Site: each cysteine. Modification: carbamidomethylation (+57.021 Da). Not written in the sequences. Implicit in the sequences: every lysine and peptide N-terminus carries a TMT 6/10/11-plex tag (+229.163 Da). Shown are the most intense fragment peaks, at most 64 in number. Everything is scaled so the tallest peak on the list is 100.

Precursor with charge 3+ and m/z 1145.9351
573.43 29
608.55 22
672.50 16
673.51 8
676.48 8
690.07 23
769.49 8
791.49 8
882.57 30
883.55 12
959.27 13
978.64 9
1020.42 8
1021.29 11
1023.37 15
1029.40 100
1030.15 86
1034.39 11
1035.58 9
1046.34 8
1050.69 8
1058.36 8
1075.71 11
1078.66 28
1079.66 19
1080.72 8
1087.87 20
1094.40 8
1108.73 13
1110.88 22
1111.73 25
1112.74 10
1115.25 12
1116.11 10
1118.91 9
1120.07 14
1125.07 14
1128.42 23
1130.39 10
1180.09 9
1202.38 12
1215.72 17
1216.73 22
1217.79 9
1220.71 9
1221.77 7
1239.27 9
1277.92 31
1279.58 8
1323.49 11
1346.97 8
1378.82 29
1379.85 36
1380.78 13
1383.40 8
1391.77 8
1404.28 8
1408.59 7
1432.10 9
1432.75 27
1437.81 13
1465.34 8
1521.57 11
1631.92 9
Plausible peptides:
  VEDVPIPVHYPPESQ[+0.9840]QGLWGGEGLILGYR [40%]
  VEDVPIPVHYPPESQQ[+0.9840]GLWGGEGLILGYR [35%]
Measured neutral mass: 3434.783 Da
Peak annotations, taking the likeliest candidate: 573.43 = b3, 608.55 = b9++, 672.50 = b4, 673.51 = b4 13C, 690.07 = b10++, 769.49 = b5, 791.49 = y7, 882.57 = b6, 883.55 = b6 13C, 1029.40 = y19++, 1050.69 = a8, 1078.66 = b8, 1079.66 = b8 13C, 1108.73 = b18++, 1215.72 = b9, 1220.71 = y11, 1221.77 = y11 13C, 1277.92 = y23++, 1323.49 = b22++, 1378.82 = b10, 1408.59 = b24++, 1521.57 = b26++

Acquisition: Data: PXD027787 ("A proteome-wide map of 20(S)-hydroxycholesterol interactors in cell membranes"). Species of origin: Mus musculus. The sample: strain: NIH3T3; material: cell lysate; extract: biotinylated 20(S)-hydroxycholesterol probe pulldown; method: TMT6plex labelling, real-time search. Enzyme used for proteolysis: trypsin. The technique used to fragment the peptides was CID. Fragment masses are of low resolution, good to about 0.5 m/z.